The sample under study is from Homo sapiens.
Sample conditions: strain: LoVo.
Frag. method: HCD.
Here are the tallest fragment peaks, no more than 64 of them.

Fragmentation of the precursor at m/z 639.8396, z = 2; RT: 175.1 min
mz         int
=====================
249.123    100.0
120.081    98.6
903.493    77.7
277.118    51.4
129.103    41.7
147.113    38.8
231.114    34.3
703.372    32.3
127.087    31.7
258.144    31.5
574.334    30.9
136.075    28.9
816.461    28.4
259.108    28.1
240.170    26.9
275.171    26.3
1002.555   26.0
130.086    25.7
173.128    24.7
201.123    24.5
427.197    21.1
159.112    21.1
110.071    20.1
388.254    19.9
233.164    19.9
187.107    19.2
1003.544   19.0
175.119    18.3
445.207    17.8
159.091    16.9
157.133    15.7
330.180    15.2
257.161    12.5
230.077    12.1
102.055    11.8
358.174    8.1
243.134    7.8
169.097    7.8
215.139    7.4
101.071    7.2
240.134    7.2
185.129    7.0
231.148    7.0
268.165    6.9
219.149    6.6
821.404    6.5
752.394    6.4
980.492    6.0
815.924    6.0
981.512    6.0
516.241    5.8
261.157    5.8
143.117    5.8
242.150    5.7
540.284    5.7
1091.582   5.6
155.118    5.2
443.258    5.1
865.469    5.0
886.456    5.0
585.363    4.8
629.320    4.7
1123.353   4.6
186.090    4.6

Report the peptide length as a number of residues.
The peptide is 10 residues long.

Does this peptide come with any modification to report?
No.

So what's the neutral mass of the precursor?
1277.665 Da, obtained as 2 × (m/z − 1.00728).

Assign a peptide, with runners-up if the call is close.
1) EFVSLEWLQK (very high, 99%)

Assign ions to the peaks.
| m/z | ion |
|---|---|
| 147.11 | y1 |
| 275.17 | y2 |
| 388.25 | y3 |
| 574.33 | y4 |
| 703.37 | y5 |
| 816.46 | y6 |
| 903.49 | y7 |
| 1002.56 | y8 |
| 277.12 | b2 |
| 129.10 | y1-H2O |
| 130.09 | y1-NH3 |
| 257.16 | y2-H2O |
| 258.14 | y2-NH3 |
| 259.11 | b2-H2O |
| 358.17 | b3-H2O |
| 445.21 | b4-H2O |
| 102.06 | a1 |
| 249.12 | a2 |
| 159.11 | int. VS-CO |
| 169.10 | int. VS-H2O |
| 173.13 | int. SL-CO |
| 187.11 | int. VS |
| 201.12 | int. SL |
| 215.14 | int. LE-CO |
| 242.15 | int. LQ |
| 243.13 | int. LE |
| 516.24 | int. SLEW |
| 101.07 | Imm-Q |
| 120.08 | Imm-F |
| 159.09 | Imm-W |